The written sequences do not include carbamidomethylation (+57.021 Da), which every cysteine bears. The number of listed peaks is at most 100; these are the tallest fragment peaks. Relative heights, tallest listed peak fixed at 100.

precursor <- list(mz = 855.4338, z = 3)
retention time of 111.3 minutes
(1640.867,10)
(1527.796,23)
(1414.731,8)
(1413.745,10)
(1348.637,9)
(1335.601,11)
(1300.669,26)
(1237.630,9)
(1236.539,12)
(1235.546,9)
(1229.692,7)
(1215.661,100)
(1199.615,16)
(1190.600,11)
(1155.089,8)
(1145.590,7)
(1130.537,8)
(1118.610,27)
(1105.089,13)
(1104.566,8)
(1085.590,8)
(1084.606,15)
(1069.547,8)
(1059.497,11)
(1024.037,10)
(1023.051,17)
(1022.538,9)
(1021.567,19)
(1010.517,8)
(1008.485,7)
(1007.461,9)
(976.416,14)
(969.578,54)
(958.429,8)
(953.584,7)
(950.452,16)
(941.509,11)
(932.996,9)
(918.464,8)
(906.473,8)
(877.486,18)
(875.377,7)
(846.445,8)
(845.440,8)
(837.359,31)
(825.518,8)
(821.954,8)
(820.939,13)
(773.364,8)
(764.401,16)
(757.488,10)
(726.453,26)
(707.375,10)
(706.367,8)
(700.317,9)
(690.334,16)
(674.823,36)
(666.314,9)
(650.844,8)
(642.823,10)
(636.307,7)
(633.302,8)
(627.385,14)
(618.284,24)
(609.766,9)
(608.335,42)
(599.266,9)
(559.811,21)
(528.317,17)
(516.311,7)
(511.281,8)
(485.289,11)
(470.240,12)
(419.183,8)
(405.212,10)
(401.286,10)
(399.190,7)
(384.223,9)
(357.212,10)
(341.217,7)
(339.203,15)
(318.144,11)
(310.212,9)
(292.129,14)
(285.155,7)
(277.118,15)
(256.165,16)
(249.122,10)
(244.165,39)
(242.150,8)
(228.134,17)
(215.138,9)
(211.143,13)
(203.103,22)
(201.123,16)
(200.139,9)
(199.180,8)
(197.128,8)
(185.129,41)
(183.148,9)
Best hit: FEPSGDLETPYVFEQVVVGGAVPK
Probability correct: 0.99
Theoretical neutral mass: 2563.2846 Da; Mass error: -2.0 ppm; Bond coverage: 12 of 23; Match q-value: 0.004; Order not shown by the fragments: F1-E2, P3-G5, D6-E8, P10-Y11, F13-E14, G19-V22, P23-K24
Annotation: {"244.165": "y(2)", "249.122": "a(2)", "277.118": "b(2)", "511.281": "y(6)-NH3", "528.317": "y(6)", "627.385": "y(7)", "726.453": "y(8)", "825.518": "y(9)", "875.377": "b(8)", "953.584": "y(10)", "958.429": "b(9)-H2O", "976.416": "b(9)", "1024.037": "y(19)(2+)", "1229.692": "y(12)", "1236.539": "b(11)", "1335.601": "b(12)"}

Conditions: Cleaved with trypsin.